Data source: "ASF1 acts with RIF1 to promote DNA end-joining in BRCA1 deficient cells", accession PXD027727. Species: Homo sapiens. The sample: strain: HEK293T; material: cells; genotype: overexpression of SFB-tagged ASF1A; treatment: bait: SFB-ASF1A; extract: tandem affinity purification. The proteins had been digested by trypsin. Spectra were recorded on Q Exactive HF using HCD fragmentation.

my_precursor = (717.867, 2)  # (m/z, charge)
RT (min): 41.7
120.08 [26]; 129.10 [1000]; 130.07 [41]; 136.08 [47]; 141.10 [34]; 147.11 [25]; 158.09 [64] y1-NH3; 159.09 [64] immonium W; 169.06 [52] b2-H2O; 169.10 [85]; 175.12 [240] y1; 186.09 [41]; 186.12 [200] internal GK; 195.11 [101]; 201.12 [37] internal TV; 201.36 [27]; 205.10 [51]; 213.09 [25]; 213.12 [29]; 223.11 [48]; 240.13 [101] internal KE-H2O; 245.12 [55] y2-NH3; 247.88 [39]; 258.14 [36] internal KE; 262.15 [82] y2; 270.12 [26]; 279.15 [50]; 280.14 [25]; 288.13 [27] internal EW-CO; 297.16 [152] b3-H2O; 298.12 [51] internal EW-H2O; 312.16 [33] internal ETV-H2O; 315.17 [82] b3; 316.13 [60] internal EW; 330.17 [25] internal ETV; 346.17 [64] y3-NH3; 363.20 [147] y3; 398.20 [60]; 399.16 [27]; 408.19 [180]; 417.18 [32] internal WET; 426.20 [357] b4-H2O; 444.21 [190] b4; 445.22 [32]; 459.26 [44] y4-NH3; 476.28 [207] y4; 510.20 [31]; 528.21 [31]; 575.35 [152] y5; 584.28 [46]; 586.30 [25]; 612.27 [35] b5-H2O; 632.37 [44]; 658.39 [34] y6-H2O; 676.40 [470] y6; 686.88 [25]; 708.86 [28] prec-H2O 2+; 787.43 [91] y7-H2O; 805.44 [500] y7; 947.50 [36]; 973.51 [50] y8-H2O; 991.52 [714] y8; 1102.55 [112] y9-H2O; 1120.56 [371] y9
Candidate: EGKEWETVLTSR - secure, 99%
Modifications: none
Molecular formula: C62H99N17O22
Calculated monoisotopic mass: 1433.7151 Da
Matched intensity: 69%
Cleavages seen: 9 of 11
Neutral mass: 1433.719 Da